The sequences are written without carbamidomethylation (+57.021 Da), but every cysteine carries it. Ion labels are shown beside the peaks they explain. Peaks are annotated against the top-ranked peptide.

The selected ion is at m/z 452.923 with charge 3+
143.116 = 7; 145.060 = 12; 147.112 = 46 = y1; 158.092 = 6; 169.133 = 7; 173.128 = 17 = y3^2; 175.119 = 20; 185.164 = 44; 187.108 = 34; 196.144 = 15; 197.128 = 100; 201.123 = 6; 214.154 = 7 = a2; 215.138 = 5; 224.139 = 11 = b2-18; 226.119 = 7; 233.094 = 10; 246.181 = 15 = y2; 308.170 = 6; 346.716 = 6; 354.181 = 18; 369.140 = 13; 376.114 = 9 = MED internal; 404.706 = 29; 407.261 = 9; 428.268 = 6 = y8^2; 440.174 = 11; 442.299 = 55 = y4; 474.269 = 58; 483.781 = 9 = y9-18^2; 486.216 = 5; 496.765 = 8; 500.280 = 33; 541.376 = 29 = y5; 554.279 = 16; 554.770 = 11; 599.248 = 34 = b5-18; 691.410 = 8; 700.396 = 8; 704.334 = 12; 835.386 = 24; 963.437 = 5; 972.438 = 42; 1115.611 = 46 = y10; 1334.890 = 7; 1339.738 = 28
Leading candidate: QIMEDAKVPVVK
How sure: very strong, 99%
Chemical formula: C60H105N15O18S
Calculated mass: 1355.7483 Da
From protein: Methylcrotonoyl-CoA carboxylase subunit alpha, mitochondrial (mccc-1, O45430)
Precursor neutral mass: 1355.747 Da

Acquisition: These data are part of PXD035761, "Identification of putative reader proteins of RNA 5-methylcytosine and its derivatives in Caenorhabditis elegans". Material from Caenorhabditis elegans was analysed. Experimental condition: material: whole worm lysate, RNA bait pulldown; time: gravid adult; medium: NGM plates with E. coli HB101. Digested with trypsin. Tandem mass spectra were obtained on Q Exactive. Fragment m/z values are singly charged equivalents where a charge could be assigned, and as recorded otherwise.